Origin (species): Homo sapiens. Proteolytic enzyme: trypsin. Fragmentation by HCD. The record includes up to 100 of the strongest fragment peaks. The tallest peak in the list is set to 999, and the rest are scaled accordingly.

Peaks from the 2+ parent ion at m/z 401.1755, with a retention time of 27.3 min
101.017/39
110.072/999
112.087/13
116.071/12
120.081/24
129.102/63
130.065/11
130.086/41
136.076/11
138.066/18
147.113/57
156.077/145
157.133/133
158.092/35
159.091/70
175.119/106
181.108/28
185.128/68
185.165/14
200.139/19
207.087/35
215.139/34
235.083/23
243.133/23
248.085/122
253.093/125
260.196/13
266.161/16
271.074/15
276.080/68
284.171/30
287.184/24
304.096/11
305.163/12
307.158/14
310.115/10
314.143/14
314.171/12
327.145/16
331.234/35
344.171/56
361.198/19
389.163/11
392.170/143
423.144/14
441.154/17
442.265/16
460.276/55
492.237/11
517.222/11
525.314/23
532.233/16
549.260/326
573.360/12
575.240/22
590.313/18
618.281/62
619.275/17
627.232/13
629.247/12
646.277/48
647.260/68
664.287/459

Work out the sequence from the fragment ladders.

With m/z 401.1755 and charge 2+, the precursor has a neutral mass of 800.336 Da.

For the y series, read from the C-terminus and start from water plus a proton (19.018):
y1 175.119: +156.101 = R
y2 361.198: +186.079 = W
y3 492.237: +131.039 = M
y4 549.260: +57.023 = G
y5 664.287: +115.027 = a gap consistent with D
From: last y ion; to: whole peptide (MH+); difference: 137.06 = H

b ions, from the N-terminus, starting at a proton (1.007):
b2 253.093: +252.086 = a gap that fits D + H (order open)
b3 310.115: +57.022 = G
b4 441.154: +131.039 = M
b5 627.232: +186.078 = W
From the end of the b ladder to the whole peptide (MH+, less water): 156.10 = R

That gives H<gap 115.027>GMWR; these steps do not settle the rest.

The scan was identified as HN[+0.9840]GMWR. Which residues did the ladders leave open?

115.027 Da is N[+0.9840], whose residues add up to 115.027.
Calculated mass 800.339 Da; observed 800.336 Da.

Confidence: confident
Identified fragments:
* 175.119 = y1
* 361.198 = y2
* 492.237 = y3
* 549.260 = y4
* 664.287 = y5
* 253.093 = b2
* 310.115 = b3
* 441.154 = b4
* 627.232 = b5
* 158.092 = y1-NH3
* 344.171 = y2-NH3
* 532.233 = y4-NH3
* 647.260 = y5-NH3
* 235.083 = b2-H2O
* 423.144 = b4-H2O
* 392.170 = precursor-H2O 2+
* 304.096 = int. N[+0.9840]GM
* 110.072 = Imm-H
* 112.087 = Imm-R-NH3
* 159.091 = Imm-W